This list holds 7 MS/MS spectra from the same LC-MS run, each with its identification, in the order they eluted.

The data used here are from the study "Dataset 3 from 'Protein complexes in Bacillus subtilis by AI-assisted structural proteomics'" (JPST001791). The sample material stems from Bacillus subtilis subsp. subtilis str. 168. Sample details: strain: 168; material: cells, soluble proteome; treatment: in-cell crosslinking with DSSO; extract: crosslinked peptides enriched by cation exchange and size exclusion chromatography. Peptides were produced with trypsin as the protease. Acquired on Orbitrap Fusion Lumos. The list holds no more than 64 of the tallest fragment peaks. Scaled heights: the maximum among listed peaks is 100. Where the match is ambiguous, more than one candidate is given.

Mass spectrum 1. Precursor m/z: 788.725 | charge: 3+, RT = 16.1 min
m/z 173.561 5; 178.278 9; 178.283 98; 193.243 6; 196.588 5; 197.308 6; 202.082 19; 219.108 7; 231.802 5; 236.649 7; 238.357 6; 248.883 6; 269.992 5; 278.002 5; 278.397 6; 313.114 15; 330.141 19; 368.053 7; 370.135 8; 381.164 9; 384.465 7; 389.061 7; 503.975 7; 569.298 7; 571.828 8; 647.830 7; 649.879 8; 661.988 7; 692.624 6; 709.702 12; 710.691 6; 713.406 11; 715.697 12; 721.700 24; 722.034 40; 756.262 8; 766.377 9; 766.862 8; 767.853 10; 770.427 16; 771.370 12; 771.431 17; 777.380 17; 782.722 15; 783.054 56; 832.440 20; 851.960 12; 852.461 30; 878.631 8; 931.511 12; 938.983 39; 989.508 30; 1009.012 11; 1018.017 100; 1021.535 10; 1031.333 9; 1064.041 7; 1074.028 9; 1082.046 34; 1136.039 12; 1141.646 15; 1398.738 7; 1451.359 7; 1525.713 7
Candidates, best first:
* SNQGTC[+71.0371]YNQRPIVSVGDEVVK (90%)
Ions assigned: {"y8": 832.440, "y9": 931.511, "y11": 1141.646, "y13^2": 713.406, "y14^2": 770.427, "y15^2": 851.960, "y16^2": 938.983, "y17^2": 989.508, "y18^2": 1018.017, "y19^2": 1082.046, "y19^3": 721.700, "b2": 202.082, "b3": 330.141, "b13^2": 766.862, "y18-18^2": 1009.012, "b3-17": 313.114, "b4-17": 370.135, "parent-18^3": 782.722, "parent-17^3": 783.054, "y19^3 isotope": 722.034}

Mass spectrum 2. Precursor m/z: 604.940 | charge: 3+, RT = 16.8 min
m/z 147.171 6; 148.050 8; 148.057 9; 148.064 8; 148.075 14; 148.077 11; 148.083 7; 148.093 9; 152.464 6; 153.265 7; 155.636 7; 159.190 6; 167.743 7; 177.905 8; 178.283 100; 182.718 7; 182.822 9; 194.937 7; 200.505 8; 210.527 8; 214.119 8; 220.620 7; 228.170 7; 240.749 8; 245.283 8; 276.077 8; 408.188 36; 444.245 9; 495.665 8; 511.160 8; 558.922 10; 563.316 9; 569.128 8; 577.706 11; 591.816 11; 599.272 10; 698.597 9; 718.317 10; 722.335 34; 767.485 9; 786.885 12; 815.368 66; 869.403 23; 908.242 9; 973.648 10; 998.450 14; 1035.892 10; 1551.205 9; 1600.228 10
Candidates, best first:
* KLSDYDFEPFDGDHK (90%)
Molecular formula: C82H113N19O28 | Bond coverage: 5 of 14 | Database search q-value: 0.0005 | Stretches of unproven order: K1-D4, Y5-D6, F10-K15
Ions assigned: {"y6": 718.317, "y7": 815.368, "y7^2": 408.188, "b4": 444.245, "b6": 722.335, "b7": 869.403, "b8": 998.450}

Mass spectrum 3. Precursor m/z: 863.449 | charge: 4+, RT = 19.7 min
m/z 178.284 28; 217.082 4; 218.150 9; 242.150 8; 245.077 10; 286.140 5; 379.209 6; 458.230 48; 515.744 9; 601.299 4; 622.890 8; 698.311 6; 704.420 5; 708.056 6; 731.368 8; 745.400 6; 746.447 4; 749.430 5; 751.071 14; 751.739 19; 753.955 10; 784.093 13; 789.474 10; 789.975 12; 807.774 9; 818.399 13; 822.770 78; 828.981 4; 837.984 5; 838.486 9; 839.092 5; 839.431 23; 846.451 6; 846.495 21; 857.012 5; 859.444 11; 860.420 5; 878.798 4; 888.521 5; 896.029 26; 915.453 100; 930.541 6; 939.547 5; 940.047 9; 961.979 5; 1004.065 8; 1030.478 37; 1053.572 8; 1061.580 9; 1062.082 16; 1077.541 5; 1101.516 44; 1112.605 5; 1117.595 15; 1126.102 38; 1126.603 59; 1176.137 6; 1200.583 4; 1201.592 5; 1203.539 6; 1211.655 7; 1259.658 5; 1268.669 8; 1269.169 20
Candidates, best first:
* QLHLLTSKPILYVANVSEDEVADPSGNENVAK (98%)
Molecular formula: C151H244N40O52 | Bond coverage: 18 of 31 | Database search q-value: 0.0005 | Stretches of unproven order: Q1-L2, L4-L11, G26-V30, A31-K32
Ions assigned: {"y2": 218.150, "y7": 731.368, "y8": 818.399, "y9": 915.453, "y9^2": 458.230, "y10": 1030.478, "y10^2": 515.744, "y11": 1101.516, "y12": 1200.583, "b2": 242.150, "b3": 379.209, "b11^2": 622.890, "b12^2": 704.420, "b13^2": 753.955, "b14^2": 789.474, "b15^2": 846.495, "b16^2": 896.029, "b17^2": 939.547, "b18^2": 1004.065, "b19^2": 1061.580, "b19^3": 708.056, "b20^2": 1126.102, "b20^3": 751.071, "b21^3": 784.093, "b22^3": 807.774, "b23^2": 1268.669, "b15-17^2": 837.984, "b17-18^2": 930.541, "b20-17^2": 1117.595, "b23-18^2": 1259.658, "SE internal": 217.082, "ED internal": 245.077, "VAD internal": 286.140, "b14^2 isotope": 789.975, "b15-17^2 isotope": 838.486, "b17^2 isotope": 940.047, "b19^2 isotope": 1062.082, "b20^2 isotope": 1126.603, "y12 isotope": 1201.592, "b23^2 isotope": 1269.169}

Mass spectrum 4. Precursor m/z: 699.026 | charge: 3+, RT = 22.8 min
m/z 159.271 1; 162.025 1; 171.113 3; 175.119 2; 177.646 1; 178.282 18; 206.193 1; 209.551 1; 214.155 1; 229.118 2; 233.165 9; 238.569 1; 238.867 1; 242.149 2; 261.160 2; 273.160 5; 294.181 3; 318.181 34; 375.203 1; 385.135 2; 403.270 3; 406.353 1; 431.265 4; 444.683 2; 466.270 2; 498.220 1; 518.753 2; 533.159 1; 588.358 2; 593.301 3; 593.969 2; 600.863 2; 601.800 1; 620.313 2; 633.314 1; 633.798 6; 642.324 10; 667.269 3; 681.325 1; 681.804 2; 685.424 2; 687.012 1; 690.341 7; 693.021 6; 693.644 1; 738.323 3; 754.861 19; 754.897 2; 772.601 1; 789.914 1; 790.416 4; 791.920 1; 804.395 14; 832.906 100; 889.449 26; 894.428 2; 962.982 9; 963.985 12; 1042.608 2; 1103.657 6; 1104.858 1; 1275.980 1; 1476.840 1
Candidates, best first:
* GLFIGVELTEAARPYC[+71.0371]ER (90%)
Ions assigned: {"y1": 175.119, "y5": 738.323, "y6": 894.428, "y8^2": 518.753, "y10^2": 633.798, "y11^2": 690.341, "y12^2": 754.861, "y13^2": 804.395, "y14^2": 832.906, "y15^2": 889.449, "y15^3": 593.301, "y16^2": 962.982, "y16^3": 642.324, "b2": 171.113, "b3": 318.181, "b4": 431.265, "a4": 403.270, "parent-18^3": 693.021, "VE internal": 229.118, "LF-28 internal": 233.165, "LF internal": 261.160}

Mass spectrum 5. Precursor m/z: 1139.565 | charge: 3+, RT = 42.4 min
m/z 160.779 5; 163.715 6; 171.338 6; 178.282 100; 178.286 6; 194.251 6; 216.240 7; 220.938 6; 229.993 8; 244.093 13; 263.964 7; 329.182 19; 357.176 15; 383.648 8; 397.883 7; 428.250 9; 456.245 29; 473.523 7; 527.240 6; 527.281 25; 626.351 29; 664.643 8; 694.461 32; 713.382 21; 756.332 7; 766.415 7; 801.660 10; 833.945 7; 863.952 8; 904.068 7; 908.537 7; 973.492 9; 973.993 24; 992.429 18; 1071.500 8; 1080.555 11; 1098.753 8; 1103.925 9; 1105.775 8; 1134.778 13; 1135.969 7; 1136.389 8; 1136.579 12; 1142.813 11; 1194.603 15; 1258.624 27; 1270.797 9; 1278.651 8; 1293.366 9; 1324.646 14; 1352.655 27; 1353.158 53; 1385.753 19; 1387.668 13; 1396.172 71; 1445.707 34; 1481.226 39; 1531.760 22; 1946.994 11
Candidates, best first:
* AGDLVAVSGMEDINVGETVC[+71.0371]PVDHQDPLPVLR (90%)
Ions assigned: {"y6": 694.461, "y12": 1385.753, "y17^2": 973.492, "y22^2": 1258.624, "y24^2": 1352.655, "y25^2": 1396.172, "y26^2": 1445.707, "y27^2": 1481.226, "b3": 244.093, "b4": 357.176, "b5": 456.245, "b6": 527.281, "b7": 626.351, "b8": 713.382, "y25-17^2": 1387.668, "a4": 329.182, "a5": 428.250, "y24^2 isotope": 1353.158}

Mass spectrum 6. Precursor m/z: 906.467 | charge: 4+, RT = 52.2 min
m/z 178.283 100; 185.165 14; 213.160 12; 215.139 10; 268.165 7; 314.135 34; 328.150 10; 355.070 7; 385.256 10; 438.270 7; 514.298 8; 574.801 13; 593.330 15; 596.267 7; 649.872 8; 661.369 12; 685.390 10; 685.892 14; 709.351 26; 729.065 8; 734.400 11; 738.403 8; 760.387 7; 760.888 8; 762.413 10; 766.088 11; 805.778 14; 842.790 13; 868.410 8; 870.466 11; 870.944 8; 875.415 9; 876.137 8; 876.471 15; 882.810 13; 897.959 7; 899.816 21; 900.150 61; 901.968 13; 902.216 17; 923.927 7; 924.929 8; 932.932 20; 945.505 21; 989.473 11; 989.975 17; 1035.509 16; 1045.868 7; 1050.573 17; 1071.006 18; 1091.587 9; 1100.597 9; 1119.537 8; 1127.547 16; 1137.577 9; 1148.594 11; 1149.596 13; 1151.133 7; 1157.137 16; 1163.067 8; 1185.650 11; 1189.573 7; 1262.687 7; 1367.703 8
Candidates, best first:
* VLFEKPTIQELALYLEENESKEEQTFEPIR (90%)
Molecular formula: C164H256N38O54 | Bond coverage: 12 of 29 | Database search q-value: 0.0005 | Stretches of unproven order: V1-L2, F3-E10, E17-Q24, P28-R30
Ions assigned: {"y3": 385.256, "y4": 514.298, "y5": 661.369, "y6": 762.413, "y14^2": 868.410, "y15^2": 932.932, "y16^2": 989.473, "y17^2": 1071.006, "y18^2": 1127.547, "y19^2": 1163.067, "y28^3": 1137.577, "b2": 213.160, "b10": 1185.650, "b10^2": 593.330, "b11^2": 649.872, "b12^2": 685.390, "y15-18^2": 923.927, "a2": 185.165, "parent-18^4": 901.968, "parent-17^4": 902.216, "b12^2 isotope": 685.892, "y16^2 isotope": 989.975}

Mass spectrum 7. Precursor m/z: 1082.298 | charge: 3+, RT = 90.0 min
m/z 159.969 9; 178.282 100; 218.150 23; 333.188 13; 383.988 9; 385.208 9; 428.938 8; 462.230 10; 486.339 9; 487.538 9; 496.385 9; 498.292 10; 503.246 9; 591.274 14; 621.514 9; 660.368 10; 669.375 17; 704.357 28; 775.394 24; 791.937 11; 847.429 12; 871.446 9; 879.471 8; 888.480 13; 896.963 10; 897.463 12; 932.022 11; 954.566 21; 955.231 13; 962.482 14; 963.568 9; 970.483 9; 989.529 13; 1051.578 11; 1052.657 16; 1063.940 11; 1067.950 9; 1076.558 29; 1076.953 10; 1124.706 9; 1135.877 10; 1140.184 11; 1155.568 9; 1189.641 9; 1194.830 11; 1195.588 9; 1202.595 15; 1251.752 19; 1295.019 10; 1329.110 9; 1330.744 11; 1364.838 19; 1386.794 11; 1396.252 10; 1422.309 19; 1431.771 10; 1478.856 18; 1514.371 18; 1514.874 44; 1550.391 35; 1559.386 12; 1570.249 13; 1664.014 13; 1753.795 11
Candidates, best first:
* ALAELPSREGLLSMLLSVLQAPVRNLALAAK (90%)
Molecular formula: C145H254N40O41S | Bond coverage: 11 of 30 | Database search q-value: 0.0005 | Stretches of unproven order: A1-E4, P6-S13, M14-L15, L16-V18, Q20-A21, P22-L26, A30-K31
Ions assigned: {"y2": 218.150, "y10": 1052.657, "y12": 1251.752, "y13": 1364.838, "y16": 1664.014, "b4": 385.208, "b5": 498.292, "b13^2": 669.375, "b26^2": 1386.794, "b27^2": 1422.309, "b28^2": 1478.856, "b29^2": 1514.371, "b13-18^2": 660.368, "b18-18^2": 932.022, "b29^2 isotope": 1514.874}